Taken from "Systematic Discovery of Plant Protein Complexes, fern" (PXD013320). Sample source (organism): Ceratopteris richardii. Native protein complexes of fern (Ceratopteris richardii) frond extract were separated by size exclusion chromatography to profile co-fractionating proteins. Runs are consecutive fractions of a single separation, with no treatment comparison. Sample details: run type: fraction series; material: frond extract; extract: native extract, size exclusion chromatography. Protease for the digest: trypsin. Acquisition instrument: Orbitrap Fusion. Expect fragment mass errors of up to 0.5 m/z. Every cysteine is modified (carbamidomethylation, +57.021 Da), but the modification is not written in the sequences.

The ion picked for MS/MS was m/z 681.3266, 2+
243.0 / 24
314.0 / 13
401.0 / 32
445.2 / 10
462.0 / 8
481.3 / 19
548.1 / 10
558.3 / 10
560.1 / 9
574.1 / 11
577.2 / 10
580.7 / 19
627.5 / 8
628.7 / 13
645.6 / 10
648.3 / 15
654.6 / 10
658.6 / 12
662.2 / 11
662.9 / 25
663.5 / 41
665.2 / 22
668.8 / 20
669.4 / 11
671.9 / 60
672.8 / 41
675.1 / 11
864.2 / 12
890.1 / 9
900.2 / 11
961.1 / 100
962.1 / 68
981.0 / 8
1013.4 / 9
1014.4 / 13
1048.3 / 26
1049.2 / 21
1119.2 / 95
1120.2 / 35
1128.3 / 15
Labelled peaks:
961.1  y9
1119.2  y11
962.1  y9 iso1
671.9  precursor-H2O++
1120.2  y11 iso1
401.0  b4
1048.3  y10
243.0  b2
1049.2  y10 iso1
481.3  y9++
1128.3  b11
314.0  b3
864.2  y8
900.2  b9
577.2  y5
560.1  y5-NH3 or y11++
1013.4  b10
462.0  y4
Top candidate: IEASPSEADIDSK
Est. probability: 0.99
Not ruled out: none in contention
Theoretical neutral mass: 1360.6358 Da
Measured neutral mass: 1360.639 Da
Stretches of unproven order: I1-E2, S6-A8, S12-K13